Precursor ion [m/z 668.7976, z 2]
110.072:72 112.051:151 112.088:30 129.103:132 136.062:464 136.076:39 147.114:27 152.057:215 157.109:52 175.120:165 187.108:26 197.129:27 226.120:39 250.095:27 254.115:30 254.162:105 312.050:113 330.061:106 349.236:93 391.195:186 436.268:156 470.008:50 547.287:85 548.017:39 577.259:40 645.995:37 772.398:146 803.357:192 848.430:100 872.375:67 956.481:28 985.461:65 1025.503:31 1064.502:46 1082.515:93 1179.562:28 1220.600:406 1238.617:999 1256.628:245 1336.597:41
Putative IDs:
1. RPLS[Phospho]PEADSER: 99%
Modifications: phosphorylation on S4 | Monoisotopic mass: 1335.5820 Da | Share of listed intensity explained: 29% | Bond coverage: 5 of 10 | Taxon: Exaiptasia diaphana | Observed mass: 1335.581 Da
Assignments:
ion	m/z
y7	803.357
y3	391.195
y1	175.120
b4-H3PO4	436.268
b2	254.162
b8-H3PO4	848.430
y10-H3PO4	1082.515
b3-H2O	349.236
y8-H3PO4	872.375
y9-H3PO4	985.461
y1-H2O	157.109
b10-H3PO4	1064.502
p	1336.597
y5	577.259
imm. R-NH3	112.088

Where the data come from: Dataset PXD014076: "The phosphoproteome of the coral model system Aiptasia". Sample from Exaiptasia diaphana. Recorded for this sample: material: whole anemones; extract: TiO2 phosphopeptide enrichment after high pH fractionation. The protease here was trypsin. Fragment m/z values are singly charged equivalents where a charge could be assigned, and as recorded otherwise.